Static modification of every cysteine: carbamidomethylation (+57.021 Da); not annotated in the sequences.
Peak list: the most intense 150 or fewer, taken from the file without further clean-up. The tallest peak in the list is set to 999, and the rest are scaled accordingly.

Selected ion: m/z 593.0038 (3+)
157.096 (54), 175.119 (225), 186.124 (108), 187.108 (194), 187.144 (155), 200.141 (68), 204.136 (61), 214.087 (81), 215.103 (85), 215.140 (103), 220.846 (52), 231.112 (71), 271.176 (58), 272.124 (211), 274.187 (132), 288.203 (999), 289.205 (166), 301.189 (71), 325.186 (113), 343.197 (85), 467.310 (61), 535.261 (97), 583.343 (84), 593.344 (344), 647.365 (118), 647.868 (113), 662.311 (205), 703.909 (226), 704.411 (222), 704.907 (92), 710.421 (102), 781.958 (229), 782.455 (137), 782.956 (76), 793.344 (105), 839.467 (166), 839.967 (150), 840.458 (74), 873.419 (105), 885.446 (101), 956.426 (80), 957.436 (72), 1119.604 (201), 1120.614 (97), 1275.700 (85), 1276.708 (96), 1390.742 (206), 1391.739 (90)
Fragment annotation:
  157.096 internal GV
  175.119 y_1
  187.108 a_2
  215.103 b_2
  271.176 y_2-NH3
  272.124 b_3
  288.203 y_2
  289.205 y_2 isotope
  583.343 y_10++
  647.365 y_11++
  647.868 y_11++ isotope
  703.909 y_12++
  704.411 y_12++ isotope
  704.907 y_12++ 2nd isotope
  710.421 y_6
  781.958 y_14++
  782.455 y_14++ isotope
  782.956 y_14++ 2nd isotope
  839.467 y_15++
  839.967 y_15++ isotope
  1276.708 y_11-NH3
Best hit: VDGVLQEVARPPLDIR (99%)
Elemental formula: C78H133N23O24
Monoisotopic mass: 1775.9894 Da
Precursor mass error: +0.1 ppm
Intensity explained: 56%
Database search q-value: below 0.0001
Protein: Type IV pilus assembly protein PilB (pilB, Q1LIP6)
Position in protein: 214-229
Precursor neutral mass: 1775.990 Da

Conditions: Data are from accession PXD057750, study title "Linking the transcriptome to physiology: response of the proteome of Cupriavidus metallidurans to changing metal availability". The sample derives from Cupriavidus metallidurans CH34. Conditions of this sample: medium: Tris-buffered mineral salt medium with sodium gluconate. The digestion used trypsin. Fragmentation was carried out by HCD, with Orbitrap Exploris 480 as the instrument.